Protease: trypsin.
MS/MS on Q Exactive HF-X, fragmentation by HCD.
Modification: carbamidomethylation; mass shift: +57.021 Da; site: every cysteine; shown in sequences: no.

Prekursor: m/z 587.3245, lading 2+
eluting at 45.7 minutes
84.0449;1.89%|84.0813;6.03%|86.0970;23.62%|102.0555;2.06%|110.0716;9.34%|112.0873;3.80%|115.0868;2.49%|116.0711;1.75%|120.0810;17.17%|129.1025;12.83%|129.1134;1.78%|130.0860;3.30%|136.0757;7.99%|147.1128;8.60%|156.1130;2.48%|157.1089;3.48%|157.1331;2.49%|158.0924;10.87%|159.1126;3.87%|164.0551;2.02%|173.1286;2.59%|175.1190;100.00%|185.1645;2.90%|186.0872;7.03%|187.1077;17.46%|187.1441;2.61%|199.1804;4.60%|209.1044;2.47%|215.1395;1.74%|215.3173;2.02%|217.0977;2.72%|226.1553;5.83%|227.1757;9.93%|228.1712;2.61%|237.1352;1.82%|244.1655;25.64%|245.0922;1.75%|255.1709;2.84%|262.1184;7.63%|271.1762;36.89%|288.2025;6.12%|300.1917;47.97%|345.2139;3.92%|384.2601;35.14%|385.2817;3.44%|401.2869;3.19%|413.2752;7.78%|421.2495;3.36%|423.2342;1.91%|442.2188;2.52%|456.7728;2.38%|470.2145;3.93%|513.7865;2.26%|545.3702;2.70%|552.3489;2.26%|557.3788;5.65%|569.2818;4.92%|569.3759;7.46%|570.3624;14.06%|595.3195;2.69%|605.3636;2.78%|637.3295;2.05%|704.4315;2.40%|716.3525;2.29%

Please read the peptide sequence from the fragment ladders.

The precursor m/z of 587.3245 at charge 2+ translates to a neutral mass of 1172.634 Da.

y series, read from the C-terminus, starting from water plus a proton (19.018):
y1 147.1128: +128.0950 = K
y2 244.1655: +97.0527 = P
y3 345.2139: +101.0484 = T
y5 605.3636: +260.1497 = a gap that may be F + L/I (this step gives no order)
y6 704.4315: +99.0679 = V
Subtracting the last y ion from MH+: 469.21 = a gap of unknown composition

b ions read from the N-terminal end; the starting point is a proton (1.007):
b2 262.1184: +261.1111 = a gap that may be F + N (this step gives no order)
b4 470.2145: +208.0961 = a gap that may be A + H (this step gives no order)
b5 569.2818: +99.0673 = V
b6 716.3525: +147.0707 = F

Joining the ladders at b 716.3525 and y 345.2139: 113.08 = L/I

So far the sequence reads [261.1111][208.0961]VFLTPK, with masses in place of the unread parts. Any L could be I.

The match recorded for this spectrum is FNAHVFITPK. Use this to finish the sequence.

261.1111: FN, 261.111 by calculation
208.0961: AH, 208.096 by calculation
Calculated mass 1172.634 Da; observed 1172.634 Da.

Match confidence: confident
Assigned peaks:
84.0813  K-NH3 immonium
86.0970  L/I immonium
110.0716  H immonium
120.0810  F immonium
129.1025  y1-H2O
130.0860  y1-NH3
147.1128  y1
226.1553  y2-H2O
244.1655  y2
245.0922  b2-NH3
262.1184  b2
345.2139  y3
421.2495  y7^2
442.2188  a4
456.7728  y8^2
470.2145  b4
513.7865  y9^2
569.2818  b5
605.3636  y5
704.4315  y6
716.3525  b6